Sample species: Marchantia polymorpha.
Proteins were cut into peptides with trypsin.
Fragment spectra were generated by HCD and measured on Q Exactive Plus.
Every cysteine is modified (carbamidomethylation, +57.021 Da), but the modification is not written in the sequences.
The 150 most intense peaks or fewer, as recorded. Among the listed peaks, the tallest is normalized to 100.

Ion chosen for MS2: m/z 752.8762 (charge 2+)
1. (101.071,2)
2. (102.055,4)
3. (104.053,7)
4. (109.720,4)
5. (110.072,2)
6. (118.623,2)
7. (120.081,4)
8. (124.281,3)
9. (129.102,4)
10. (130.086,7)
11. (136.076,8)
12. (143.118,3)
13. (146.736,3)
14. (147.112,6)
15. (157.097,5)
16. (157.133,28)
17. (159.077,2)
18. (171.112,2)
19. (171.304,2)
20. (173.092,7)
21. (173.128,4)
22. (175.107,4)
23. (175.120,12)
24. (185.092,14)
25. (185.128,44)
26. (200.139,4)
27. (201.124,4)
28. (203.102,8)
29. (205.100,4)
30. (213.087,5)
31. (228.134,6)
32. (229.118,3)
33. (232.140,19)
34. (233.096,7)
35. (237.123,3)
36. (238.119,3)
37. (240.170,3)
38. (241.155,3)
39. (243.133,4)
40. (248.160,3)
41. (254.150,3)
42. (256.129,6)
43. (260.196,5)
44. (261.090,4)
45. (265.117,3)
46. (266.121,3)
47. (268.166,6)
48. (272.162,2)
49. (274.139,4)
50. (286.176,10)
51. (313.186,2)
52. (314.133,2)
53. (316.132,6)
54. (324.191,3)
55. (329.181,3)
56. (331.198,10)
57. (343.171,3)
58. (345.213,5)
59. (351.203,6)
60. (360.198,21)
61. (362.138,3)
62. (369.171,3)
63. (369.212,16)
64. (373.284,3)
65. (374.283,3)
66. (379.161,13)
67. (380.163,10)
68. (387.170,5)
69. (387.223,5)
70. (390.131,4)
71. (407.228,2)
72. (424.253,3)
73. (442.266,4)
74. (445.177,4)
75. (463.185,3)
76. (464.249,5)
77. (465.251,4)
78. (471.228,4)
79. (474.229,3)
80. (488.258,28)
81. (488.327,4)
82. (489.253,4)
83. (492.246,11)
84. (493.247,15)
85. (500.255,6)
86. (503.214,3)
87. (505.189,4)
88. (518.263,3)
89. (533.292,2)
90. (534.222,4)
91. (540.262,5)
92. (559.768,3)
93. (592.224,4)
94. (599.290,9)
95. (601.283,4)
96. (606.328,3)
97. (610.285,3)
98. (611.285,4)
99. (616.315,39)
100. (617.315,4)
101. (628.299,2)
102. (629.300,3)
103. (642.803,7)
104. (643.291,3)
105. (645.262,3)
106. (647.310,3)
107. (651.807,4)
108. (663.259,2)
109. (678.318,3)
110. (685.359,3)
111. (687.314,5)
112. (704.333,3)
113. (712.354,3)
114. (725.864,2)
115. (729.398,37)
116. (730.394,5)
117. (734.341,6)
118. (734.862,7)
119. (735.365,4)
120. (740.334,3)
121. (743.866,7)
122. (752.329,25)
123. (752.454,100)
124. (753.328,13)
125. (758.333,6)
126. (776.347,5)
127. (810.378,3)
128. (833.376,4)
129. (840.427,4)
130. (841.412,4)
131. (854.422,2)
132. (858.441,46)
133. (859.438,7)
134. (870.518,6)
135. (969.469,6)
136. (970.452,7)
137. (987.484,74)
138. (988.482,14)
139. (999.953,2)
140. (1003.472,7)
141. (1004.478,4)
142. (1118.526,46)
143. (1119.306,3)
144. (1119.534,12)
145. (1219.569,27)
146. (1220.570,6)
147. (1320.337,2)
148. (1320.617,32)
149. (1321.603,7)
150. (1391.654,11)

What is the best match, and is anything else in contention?
IATTMEELQQQGR (99%)

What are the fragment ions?
175.120  y1
232.140  y2
360.198  y3
488.258  y4
616.315  y5
729.398  y6
858.441  y7
987.484  y8
1118.526  y9
559.768  y9++
1219.569  y10
610.285  y10++
1320.617  y11
1391.654  y12
185.128  b2
286.176  b3
387.223  b4
518.263  b5
647.310  b6
776.347  b7
343.171  y3-NH3
471.228  y4-NH3
599.290  y5-NH3
840.427  y7-H2O
841.412  y7-NH3
969.469  y8-H2O
970.452  y8-NH3
601.283  y10-H2O++
651.807  y11-H2O++
268.166  b3-H2O
369.212  b4-H2O
500.255  b5-H2O
629.300  b6-H2O
758.333  b7-H2O
157.133  a2
743.866  precursor-H2O++
173.092  int AT
175.107  int TT-CO
185.092  int TT-H2O
203.102  int TT
205.100  int TM-CO
233.096  int TM
243.133  int EL
256.129  int ATT-H2O
261.090  int ME
274.139  int ATT
362.138  int TME
390.131  int MEE
463.185  int TTME
503.214  int MEEL
101.071  imm Q
102.055  imm E
104.053  imm M
617.315  y5 13C
859.438  y7 13C
988.482  y8 13C
1119.534  y9 13C
1220.570  y10 13C

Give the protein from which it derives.
Uncharacterized protein (AXG93_909s1070, A0A176VFA8), residues 648 to 660.